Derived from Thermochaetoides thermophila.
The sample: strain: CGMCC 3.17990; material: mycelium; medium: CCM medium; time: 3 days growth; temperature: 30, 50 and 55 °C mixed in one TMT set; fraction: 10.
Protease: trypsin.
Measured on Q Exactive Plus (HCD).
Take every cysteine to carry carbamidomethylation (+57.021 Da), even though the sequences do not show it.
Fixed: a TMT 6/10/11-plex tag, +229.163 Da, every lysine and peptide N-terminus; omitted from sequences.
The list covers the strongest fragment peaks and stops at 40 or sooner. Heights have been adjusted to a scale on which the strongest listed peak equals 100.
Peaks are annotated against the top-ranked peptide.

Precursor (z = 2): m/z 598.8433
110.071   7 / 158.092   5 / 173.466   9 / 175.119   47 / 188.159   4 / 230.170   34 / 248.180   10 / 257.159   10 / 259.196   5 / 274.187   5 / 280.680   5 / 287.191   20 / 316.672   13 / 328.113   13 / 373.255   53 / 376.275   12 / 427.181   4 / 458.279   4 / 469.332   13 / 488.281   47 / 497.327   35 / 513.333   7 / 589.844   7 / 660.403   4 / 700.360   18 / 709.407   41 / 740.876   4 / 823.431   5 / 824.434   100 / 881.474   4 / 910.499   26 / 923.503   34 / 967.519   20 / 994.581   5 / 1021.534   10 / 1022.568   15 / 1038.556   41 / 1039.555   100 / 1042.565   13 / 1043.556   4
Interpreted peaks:
824.434  b6
373.255  y3
175.119  y1
488.281  y4
709.407  b5
497.327  b3
230.170  intact tag
923.503  b7
910.499  y8
287.191  b1
700.360  y6
1022.568  b8
328.113  int(PDD)
469.332  a3
257.159  y2-NH3
589.844  precursor-H2O++
158.092  y1-NH3
259.196  a1
274.187  y2
994.581  a8
427.181  int(PDDV)
Best candidate: GPLPDDVVR - confident
Chemical formula: C50[13C]4H90N13[15N]O16
Bonds covered: 6 of 8
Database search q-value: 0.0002
Protein's organism: Chaetomium thermophilum
Observed mass: 1195.672 Da
Order not shown by the fragments: P2-L3, P4-D5